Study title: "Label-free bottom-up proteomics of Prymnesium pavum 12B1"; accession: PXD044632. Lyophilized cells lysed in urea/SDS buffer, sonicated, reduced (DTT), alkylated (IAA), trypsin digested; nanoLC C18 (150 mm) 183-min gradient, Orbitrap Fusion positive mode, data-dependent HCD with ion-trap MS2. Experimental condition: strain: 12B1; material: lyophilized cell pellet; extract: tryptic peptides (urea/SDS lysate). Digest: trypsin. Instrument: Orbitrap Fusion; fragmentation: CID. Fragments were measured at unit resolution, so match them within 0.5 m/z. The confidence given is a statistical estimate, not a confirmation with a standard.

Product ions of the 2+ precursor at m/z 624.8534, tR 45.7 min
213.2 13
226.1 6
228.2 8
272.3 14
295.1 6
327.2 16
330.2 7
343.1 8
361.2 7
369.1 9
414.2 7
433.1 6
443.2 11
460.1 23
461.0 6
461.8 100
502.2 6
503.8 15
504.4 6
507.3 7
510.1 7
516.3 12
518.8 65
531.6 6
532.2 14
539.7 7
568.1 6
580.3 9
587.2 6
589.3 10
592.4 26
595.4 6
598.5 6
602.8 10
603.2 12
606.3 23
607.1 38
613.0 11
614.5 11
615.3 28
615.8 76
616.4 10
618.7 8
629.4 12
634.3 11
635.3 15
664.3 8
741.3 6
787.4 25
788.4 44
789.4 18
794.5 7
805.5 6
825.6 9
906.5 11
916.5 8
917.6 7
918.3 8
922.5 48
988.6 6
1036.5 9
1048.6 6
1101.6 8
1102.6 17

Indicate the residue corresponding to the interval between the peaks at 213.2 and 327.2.
The residue matching the gap of 114.0 is asparagine (N), residue mass 114.0.

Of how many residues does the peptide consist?
Its length is 13 residues.

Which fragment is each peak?
y3 +PAR 343.1
y4 +A 414.2
y7 +GSA 629.4
y9 +PV 825.6
y10 +P 922.5
y10++ 461.8
y11 +N 1036.5
y11++ 518.8
b2 +VL 213.2
b3 +N 327.2
b10 906.5
y2-H2O 228.2
b5-NH3 504.4
b6-NH3 603.2
a6 592.4
parent-H2O++ 615.8

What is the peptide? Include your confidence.
VLNPPVGSAAPAR
Reliability: confident, 99%

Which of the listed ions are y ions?
y3, y4, y7, y9, y10 and y11.